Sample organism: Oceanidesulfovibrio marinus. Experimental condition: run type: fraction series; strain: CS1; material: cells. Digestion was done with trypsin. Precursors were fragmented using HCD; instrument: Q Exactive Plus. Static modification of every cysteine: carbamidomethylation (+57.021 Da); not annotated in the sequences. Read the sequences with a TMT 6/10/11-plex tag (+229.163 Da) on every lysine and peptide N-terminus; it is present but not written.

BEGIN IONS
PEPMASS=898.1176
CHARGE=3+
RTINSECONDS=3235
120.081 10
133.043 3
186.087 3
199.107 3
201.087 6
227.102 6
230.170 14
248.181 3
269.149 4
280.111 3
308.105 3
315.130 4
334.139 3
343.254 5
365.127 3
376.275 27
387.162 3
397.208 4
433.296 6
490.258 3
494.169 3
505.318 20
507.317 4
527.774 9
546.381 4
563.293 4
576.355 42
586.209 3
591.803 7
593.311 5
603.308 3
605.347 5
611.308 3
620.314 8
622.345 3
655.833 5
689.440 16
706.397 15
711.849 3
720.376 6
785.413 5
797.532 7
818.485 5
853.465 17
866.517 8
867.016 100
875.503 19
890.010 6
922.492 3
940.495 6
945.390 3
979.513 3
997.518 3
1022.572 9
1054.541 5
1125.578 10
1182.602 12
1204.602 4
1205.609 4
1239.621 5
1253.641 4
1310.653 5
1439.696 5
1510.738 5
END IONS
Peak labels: [(576.355, "y3+"), (376.275, "y1+"), (505.318, "y2+"), (875.503, "y6+"), (853.465, "b5+"), (689.440, "y4+"), (706.397, "b4+"), (230.170, "tag ion"), (1182.602, "b10+"), (1125.578, "b9+"), (120.081, "imm(F)"), (1022.572, "y7+"), (591.803, "y8++"), (201.087, "internal-AE"), (940.495, "b6+"), (1310.653, "b12+"), (593.311, "b3+"), (1239.621, "b11+"), (1054.541, "b8+"), (818.485, "y5+"), (1510.738, "b14+"), (1439.696, "b13+"), (1253.641, "y9+"), (315.130, "internal-GGAE"), (334.139, "internal-FGE"), (280.111, "internal-CF-CO"), (133.043, "imm(C(cam))"), (997.518, "b7+"), (186.087, "internal-GGA"), (308.105, "internal-CF"), (979.513, "b7-H2O+"), (922.492, "b6-H2O+"), (365.127, "internal-CFG"), (494.169, "internal-CFGE")]
Candidate: DFTLFSGGAGGAEACFGEIAEK
Conf.: very high, 99%
PTMs: only the fixed ones; Chemical formula: C114[13C]8H184N26[15N]2O38S; Calculated monoisotopic mass: 2691.3256 Da; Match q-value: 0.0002; Species: Oceanidesulfovibrio marinus; Precursor neutral mass: 2691.331 Da; Order not shown by the fragments: D1-T3